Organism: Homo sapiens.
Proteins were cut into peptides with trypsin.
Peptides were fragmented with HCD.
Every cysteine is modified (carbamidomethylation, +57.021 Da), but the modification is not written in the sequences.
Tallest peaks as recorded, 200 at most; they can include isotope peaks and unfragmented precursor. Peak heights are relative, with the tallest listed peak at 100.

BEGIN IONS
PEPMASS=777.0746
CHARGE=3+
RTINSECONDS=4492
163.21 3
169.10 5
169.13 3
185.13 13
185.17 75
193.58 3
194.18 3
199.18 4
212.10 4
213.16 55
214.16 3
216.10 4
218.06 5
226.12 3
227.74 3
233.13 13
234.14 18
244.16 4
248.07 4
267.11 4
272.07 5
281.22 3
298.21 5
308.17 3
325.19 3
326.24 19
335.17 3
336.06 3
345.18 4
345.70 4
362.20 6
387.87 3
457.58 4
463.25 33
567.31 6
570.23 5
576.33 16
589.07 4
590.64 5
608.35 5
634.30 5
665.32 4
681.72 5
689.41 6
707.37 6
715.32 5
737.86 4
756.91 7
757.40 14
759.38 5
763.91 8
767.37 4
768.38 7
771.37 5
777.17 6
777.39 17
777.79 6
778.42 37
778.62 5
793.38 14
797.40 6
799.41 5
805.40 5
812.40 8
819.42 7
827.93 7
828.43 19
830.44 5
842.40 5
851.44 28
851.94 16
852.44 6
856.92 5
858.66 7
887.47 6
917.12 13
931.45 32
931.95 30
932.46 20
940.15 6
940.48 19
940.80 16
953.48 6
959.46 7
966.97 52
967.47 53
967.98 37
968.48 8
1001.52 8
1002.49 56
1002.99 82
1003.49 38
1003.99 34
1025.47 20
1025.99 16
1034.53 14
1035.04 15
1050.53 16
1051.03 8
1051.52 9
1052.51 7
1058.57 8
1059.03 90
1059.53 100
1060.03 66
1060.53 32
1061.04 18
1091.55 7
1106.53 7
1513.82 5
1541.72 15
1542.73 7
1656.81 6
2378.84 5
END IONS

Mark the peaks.
ion	m/z
y18++ 13C	1059.53
y18++	1059.03
y17++ 13C	1002.99
a2	185.17
y18++ 13C2	1060.03
y17++	1002.49
b2	213.16
y16++ 13C	967.47
y16++	966.97
y17++ 13C2	1003.49
y16++ 13C2	967.98
y4	463.25
y15++	931.45
y18++ 13C3	1060.53
y15++ 13C	931.95
y14++	851.44
y15++ 13C2	932.46
b3	326.24
y2	234.14
y14++ 13C	851.94
y18-NH3++	1050.53
y5	576.33
y12++	757.40
internal LA	185.13
y18-NH3++ 13C2	1051.52
b14-NH3++	812.40
y16++ 13C3	968.48
y18-NH3++ 13C	1051.03
y14++ 13C2	852.44
y3	362.20
y13-NH3++	799.41
internal ILA	298.21
y3-NH3	345.18
internal QS	216.10
internal CS	248.07
b2 13C	214.16

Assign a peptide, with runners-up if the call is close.
VILAACSTFMRDQFLLTQSK [99%]

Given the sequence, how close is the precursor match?
theoretical_mz=777.0729; error=+2.1 ppm.

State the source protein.
Zinc finger and BTB domain-containing protein 6 (ZBTB6, Q15916), residues 49 to 68.